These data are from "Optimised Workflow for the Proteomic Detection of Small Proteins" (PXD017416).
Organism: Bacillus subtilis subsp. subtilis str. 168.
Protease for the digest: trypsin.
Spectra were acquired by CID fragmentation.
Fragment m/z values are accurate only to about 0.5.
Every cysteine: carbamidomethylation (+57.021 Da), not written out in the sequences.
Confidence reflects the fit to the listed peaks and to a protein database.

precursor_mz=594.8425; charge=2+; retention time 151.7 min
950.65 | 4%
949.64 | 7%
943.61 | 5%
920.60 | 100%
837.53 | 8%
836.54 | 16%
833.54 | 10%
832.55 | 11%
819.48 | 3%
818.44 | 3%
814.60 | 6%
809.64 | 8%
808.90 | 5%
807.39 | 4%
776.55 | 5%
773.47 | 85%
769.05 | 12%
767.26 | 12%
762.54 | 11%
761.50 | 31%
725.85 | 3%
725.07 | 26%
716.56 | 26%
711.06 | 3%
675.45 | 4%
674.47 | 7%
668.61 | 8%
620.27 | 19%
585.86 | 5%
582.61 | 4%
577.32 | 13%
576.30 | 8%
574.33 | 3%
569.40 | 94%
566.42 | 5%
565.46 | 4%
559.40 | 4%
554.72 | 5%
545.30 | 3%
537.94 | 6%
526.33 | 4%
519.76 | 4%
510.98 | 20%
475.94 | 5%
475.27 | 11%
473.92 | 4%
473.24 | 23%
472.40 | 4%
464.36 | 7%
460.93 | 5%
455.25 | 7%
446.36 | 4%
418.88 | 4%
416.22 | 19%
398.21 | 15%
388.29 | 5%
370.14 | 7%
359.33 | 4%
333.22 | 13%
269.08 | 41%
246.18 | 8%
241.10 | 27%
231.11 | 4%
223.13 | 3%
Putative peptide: (+26.02)-ELFGFPLIAR [favoured]
Fragment assignments:
a2: 241.10
y2: 246.18
b2: 269.08
y3: 359.33
a3: 388.29
b3-H2O: 398.21
b3: 416.22
y4: 472.40
b4: 473.24
y5: 569.40
parent-H2O(2+): 585.86
b5: 620.27
y6: 716.56
y7: 773.47
y8: 920.60
b8: 943.61